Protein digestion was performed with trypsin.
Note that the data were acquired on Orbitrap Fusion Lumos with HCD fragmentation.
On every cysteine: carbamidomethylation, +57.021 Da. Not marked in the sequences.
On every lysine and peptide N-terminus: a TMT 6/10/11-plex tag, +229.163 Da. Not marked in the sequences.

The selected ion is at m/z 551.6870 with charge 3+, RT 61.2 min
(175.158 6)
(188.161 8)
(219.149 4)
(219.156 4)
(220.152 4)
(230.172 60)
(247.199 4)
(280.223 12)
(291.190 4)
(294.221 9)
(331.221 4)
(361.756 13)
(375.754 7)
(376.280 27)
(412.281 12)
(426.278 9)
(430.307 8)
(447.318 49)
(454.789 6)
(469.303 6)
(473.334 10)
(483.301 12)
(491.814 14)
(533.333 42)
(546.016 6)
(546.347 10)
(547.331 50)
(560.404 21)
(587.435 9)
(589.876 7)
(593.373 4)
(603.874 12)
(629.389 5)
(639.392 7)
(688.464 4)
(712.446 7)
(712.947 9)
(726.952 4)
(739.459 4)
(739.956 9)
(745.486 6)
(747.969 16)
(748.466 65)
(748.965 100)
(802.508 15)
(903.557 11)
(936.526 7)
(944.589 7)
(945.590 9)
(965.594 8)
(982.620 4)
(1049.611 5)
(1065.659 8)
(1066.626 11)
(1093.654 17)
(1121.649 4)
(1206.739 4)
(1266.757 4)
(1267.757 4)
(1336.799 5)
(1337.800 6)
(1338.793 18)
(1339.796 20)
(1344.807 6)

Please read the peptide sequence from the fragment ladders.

Since the precursor at m/z 551.6870 has charge 3+, its neutral mass is 1652.039 Da.

Take water plus a proton (19.018) as the start and read the y series from the C-terminus:
y1 376.280: +357.262 = K(+229.16)
y2 447.318: +71.038 = A
y3 560.404: +113.086 = L/I
y4 688.464: +128.060 = Q
y5 745.486: +57.022 = G
y6 802.508: +57.022 = G
y7 903.557: +101.049 = T
y8 1066.626: +163.069 = Y
The gap from the last y ion to the whole peptide (MH+) is 586.42, which corresponds to K(+229.16) with the terminal +229.16

b ions in order from the N-terminus, measured from a proton (1.007):
b1 587.435: +586.428 = K(+229.16) with the terminal +229.16
b? 965.594: +378.159 = a stretch of undetermined residues
b? 1093.654: +128.060 = Q
b? 1206.739: +113.085 = L/I
MH+ - H2O - last b ion: 428.30 = perhaps A + K(+229.16) (order unknown)

Match: KYTGGQIAK, calculated mass 1652.023 Da. Telling L from I takes more than these masses.

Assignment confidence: 99%
Matched peaks:
- 230.172: whole tag
- 547.331: b6 2+
- 447.318: y2
- 376.280: y1
- 560.404: y3
- 1093.654: b6
- 802.508: y6
- 483.301: b5 2+
- 603.874: b7 2+
- 903.557: y7
- 1066.626: y8
- 546.347: prec-NH3 3+ 13C
- 426.278: b3 2+
- 587.435: b1
- 294.221: b1 2+
- 965.594: b5
- 1065.659: a6
- 639.392: b8 2+
- 375.754: b2 2+
- 745.486: y5
- 546.016: prec-NH3 3+
- 454.789: b4 2+
- 688.464: y4
- 1206.739: b7